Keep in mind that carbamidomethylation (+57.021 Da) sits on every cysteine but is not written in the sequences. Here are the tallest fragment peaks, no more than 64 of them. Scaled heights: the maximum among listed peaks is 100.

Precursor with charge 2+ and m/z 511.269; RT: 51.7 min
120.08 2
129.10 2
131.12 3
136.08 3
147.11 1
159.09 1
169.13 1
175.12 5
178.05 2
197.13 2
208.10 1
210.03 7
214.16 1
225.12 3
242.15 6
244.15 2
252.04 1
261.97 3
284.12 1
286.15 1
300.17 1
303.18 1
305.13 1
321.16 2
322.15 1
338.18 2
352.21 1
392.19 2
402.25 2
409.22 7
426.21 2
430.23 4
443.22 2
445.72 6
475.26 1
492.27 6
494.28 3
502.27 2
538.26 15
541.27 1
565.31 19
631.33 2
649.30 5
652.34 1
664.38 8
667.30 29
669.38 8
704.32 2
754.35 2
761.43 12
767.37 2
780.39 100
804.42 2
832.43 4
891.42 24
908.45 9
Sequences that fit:
1) LGALEAEYR | good, 95%
Formula: C45H72N12O15 | Matched intensity: 62% | Bond coverage: 7 of 8 | Protein: MSP domain-containing protein (CHLRE_16g676981v5, A0A2K3CVW0) | Protein's organism: Chlamydomonas reinhardtii | Neutral mass: 1020.523 Da | Order not shown by the fragments: A6-E7
Ions assigned: 175.12 y_1 | 338.18 y_2 | 538.26 y_4 | 667.30 y_5 | 780.39 y_6 | 426.21 y_7^2+ | 908.45 y_8 | 242.15 b_3 | 321.16 y_2-17 | 649.30 y_5-18 | 891.42 y_8-17 | 445.72 y_8-18^2+ | 214.16 a_3 | 502.27 p-18^2+ | 136.08 Y immonium

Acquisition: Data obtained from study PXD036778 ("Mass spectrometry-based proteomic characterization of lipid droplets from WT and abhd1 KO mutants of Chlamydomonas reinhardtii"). organism=Chlamydomonas reinhardtii. Sample details: material: isolated lipid droplets; treatment: nitrogen starvation; genotype: abhd1-1 knockout. Enzyme used for proteolysis: trypsin. Tandem mass spectra were obtained on Q Exactive HF.